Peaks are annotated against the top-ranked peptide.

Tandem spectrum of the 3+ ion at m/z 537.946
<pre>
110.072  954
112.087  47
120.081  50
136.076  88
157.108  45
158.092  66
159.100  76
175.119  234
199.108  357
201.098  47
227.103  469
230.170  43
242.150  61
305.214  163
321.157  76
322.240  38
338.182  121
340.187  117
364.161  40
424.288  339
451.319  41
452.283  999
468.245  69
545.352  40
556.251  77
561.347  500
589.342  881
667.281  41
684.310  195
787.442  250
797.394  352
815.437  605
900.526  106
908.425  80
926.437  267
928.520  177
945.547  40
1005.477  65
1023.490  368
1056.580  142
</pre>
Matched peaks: 175.119 is y(1), 338.182 is y(2), 556.251 is y(3), 684.310 is y(4), 797.394 is y(5), 926.437 is y(6), 1023.490 is y(7), 452.283 is b(1), 589.342 is b(2), 815.437 is b(4), 928.520 is b(5), 1056.580 is b(6), 157.108 is y(1)-H2O, 158.092 is y(1)-NH3, 321.157 is y(2)-NH3, 667.281 is y(4)-NH3, 908.425 is y(6)-H2O, 1005.477 is y(7)-H2O, 424.288 is a(1), 561.347 is a(2), 787.442 is a(4), 900.526 is a(5), 199.108 is internal PE-CO, 227.103 is internal PE, 242.150 is internal IQ, 340.187 is internal PEI, 364.161 is internal HPE, 468.245 is internal PEIQ, 110.072 is imm H, 112.087 is imm R-NH3, 120.081 is imm F, 136.076 is imm Y, 305.214 is cleaved tag
Match: (tmtpro)-FHPEIQW(diox)YR [0.90]
PTMs: a TMTpro tag on the N-terminus and dioxidation on W7; Elemental formula: C70[13C]7H107N17[15N]2O19; Calculated monoisotopic mass: 1610.8166 Da; Share of listed intensity explained: 96%; Backbone bonds with an ion: 8 of 8; Organism: Python bivittatus; Measured neutral mass: 1610.816 Da

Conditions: Sample organism: Python bivittatus. Sample details: material: heart ventricle tissue; mixed: pooled feeding timepoints (TMT multiplex). Proteolytic enzyme: trypsin. Spectrometer: Q Exactive HF-X. Processing: isotope clusters collapsed and converted to charge 1; other peaks left as measured.